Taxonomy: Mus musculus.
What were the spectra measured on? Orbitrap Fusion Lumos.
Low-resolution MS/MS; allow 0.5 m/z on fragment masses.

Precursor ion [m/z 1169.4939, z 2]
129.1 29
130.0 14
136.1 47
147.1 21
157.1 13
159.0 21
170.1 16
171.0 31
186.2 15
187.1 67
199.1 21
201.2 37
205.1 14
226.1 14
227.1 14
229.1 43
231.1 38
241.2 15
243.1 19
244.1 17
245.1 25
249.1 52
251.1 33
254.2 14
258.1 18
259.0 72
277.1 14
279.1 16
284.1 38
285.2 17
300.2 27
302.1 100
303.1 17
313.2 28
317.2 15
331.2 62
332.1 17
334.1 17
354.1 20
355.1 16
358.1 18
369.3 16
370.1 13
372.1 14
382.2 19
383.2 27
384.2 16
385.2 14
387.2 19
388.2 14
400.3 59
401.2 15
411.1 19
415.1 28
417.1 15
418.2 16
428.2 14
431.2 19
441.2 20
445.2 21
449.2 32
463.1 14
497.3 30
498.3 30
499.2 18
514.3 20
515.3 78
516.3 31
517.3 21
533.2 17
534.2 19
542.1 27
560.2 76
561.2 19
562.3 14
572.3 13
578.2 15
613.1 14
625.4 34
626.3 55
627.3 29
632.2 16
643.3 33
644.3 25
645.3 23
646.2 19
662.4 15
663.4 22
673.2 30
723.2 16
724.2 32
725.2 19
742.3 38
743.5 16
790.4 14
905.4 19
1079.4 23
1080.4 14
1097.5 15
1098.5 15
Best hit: EFGEDLVEQNSSYVQDS(+79.97)PSK
Confidence in the match: 0.95
Mods: phosphorylation on S17; Formula: C96H145N24O42P; Source protein: mRNA cap guanine-N(7) methyltransferase (Rnmt, Q9D0L8); Protein positions: 48-67; Protein's organism: Mus musculus; Precursor neutral mass: 2336.973 Da; Residues the ladder does not order: E1-F2, L6-V7, E8-Q15, P18-S19
Peak assignments:
  129.1 y1-H2O
  136.1 imm Y
  147.1 y1
  249.1 a2
  259.0 b2-H2O
  277.1 b2
  313.2 y3-H2O
  331.2 y3
  334.1 b3
  400.3 y4-H3PO4
  401.2 y4-H3PO4 isotope
  445.2 b4-H2O
  463.1 b4
  498.3 y4
  515.3 y5-H3PO4
  516.3 y5-H3PO4 isotope
  560.2 b5-H2O
  561.2 b5-H2O isotope
  578.2 b5
  613.1 y5
  643.3 y6-H3PO4
  663.4 a6
  723.2 y6-H2O
  742.3 y7-H3PO4
  743.5 y7-H3PO4 isotope
  790.4 b7
  905.4 y8-H3PO4
  1079.4 y10-H3PO4
  1080.4 y10-H3PO4 isotope